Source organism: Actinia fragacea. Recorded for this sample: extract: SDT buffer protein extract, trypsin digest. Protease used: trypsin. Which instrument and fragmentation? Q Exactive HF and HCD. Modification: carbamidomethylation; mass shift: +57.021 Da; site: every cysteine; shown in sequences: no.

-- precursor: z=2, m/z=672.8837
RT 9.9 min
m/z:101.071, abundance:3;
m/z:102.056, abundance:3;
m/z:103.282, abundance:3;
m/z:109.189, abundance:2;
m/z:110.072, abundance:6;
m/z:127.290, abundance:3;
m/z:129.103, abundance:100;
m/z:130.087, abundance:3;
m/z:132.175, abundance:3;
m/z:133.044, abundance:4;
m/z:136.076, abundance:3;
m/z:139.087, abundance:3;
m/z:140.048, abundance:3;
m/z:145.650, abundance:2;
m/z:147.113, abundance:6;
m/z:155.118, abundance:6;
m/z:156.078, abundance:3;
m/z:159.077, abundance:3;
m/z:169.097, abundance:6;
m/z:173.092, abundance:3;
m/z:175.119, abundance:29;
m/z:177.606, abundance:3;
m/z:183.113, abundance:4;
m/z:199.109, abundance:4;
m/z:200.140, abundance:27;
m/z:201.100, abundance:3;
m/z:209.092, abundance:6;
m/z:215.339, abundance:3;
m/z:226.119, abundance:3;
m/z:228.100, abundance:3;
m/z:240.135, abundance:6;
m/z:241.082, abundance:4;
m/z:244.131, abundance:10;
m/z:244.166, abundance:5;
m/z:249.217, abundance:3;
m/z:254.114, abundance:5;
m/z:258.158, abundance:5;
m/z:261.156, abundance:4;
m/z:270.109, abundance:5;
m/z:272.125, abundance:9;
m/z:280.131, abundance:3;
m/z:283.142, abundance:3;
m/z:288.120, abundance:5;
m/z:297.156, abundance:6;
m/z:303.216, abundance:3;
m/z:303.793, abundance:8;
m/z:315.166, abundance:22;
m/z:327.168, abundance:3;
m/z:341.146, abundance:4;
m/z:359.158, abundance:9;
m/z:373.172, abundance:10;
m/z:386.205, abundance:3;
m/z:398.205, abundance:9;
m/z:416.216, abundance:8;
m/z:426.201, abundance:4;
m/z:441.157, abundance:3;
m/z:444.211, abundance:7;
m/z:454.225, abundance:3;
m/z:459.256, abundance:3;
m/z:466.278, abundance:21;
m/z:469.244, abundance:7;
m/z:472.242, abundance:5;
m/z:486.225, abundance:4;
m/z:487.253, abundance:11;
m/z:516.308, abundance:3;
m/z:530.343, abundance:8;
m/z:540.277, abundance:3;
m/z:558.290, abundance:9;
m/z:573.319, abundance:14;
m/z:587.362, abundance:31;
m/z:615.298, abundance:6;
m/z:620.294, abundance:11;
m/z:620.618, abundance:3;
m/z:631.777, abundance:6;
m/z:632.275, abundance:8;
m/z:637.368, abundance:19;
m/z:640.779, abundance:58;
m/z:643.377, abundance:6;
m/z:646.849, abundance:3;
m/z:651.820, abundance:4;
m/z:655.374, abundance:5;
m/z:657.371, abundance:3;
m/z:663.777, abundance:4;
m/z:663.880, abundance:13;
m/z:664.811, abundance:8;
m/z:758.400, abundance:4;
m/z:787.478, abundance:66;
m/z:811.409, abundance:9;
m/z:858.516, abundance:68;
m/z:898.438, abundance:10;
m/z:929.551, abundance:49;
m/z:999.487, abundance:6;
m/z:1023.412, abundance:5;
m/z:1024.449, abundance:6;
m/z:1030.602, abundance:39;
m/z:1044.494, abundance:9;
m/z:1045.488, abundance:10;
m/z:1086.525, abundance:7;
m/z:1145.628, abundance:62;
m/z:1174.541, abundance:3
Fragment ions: int(TA) (173.09), y1+ (175.12), b2-NH3+ (183.11), b2+ (200.14), int(KD) (244.13), int(DTA-H2O) (270.11), int(DTA) (288.12), b3-H2O+ (297.16), y2+ (303.22), b3+ (315.17), int(DTAA) (359.16), b4-H2O+ (398.21), b4+ (416.22), a5+ (459.26), b5-H2O+ (469.24), b5+ (487.25), y5+ (530.34), b6-H2O+ (540.28), b6+ (558.29), y12++ (573.32), y6+ (587.36), y13++ (637.37), y7-NH3+ (657.37), precursor-H2O++ (663.88), b8+ (758.40), y8+ (787.48), y9+ (858.52), y10+ (929.55), y11+ (1030.60), y12+ (1145.63)
Peptide matches:
#1 AKDTAALSGGGIKR - 0.99
Modified residues: none | Molecular formula: C56H101N19O19 | Theoretical neutral mass: 1343.7521 Da | Matched intensity: 52% | Backbone bonds with an ion: 10 of 13 | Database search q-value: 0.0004 | Measured neutral mass: 1343.753 Da